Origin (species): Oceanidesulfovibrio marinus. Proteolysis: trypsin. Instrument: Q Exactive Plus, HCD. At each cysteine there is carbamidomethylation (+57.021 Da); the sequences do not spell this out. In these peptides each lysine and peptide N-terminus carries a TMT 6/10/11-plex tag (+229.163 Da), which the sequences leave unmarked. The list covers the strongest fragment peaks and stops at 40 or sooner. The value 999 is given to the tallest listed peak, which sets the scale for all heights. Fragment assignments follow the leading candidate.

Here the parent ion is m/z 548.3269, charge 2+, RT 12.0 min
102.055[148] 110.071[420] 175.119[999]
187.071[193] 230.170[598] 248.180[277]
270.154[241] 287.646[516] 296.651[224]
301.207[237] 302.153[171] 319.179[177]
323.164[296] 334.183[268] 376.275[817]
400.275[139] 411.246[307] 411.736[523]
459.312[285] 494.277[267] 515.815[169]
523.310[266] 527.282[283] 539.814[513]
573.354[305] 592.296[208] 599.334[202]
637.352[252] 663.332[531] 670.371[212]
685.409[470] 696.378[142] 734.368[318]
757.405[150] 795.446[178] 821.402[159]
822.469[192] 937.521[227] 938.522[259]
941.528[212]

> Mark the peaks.
102.06 imm E
110.07 imm H
175.12 y1
230.17 tag ion
301.21 b1
400.28 b2
411.25 y3
411.74 b6 2+
539.81 p-NH3 2+
685.41 b5
696.38 y6
795.45 y7
822.47 b6

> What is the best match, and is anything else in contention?
  AVGVEHVR (99%)
Apparently also in the isolation window: M[+15.9949]QSAASGENM[+15.9949]K, 3+, precursor 548.61. Ions: y1 376.28, y2 523.31, b3 592.30, y3 637.35, b4 663.33, b5 734.37, b6 821.40